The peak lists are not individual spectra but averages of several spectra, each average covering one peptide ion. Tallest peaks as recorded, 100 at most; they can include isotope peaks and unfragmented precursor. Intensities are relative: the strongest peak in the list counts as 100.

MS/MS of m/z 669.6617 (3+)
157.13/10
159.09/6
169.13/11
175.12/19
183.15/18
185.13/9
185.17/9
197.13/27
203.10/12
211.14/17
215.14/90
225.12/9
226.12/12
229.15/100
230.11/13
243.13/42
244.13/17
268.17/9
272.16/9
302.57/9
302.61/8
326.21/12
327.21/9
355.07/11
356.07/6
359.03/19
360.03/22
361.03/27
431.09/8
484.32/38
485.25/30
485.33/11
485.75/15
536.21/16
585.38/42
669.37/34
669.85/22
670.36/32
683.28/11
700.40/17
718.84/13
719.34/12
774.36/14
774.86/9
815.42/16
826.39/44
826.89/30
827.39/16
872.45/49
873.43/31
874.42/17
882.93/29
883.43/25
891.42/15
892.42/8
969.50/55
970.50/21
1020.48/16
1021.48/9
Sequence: ELLS[Acetyl]QYDFPGDDTPIVR
Estimated confidence: almost certain
Mods: acetylation on S4 | Share of listed intensity explained: 50% | Backbone bonds with an ion: 10 of 16
Fragment assignments: 175.12 [y1]; 484.32 [y4]; 585.38 [y5]; 700.40 [y6]; 815.42 [y7]; 872.45 [y8]; 969.50 [y9]; 826.39 [y14++]; 882.93 [y15++]; 243.13 [b2]; 891.42 [b7]; 225.12 [b2-H2O]; 1020.48 [b8-H2O]; 215.14 [a2]; 183.15 [internal-PI-CO]; 211.14 [internal-PI]; 485.33 [y4 13C]; 826.89 [y14++ 13C]; 827.39 [y14++ 13C2]; 883.43 [y15++ 13C]; 892.42 [b7 13C]; 970.50 [y9 13C]; 1021.48 [b8-H2O 13C]

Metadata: The analysed material came from Escherichia coli. Peptide fragmentation: HCD.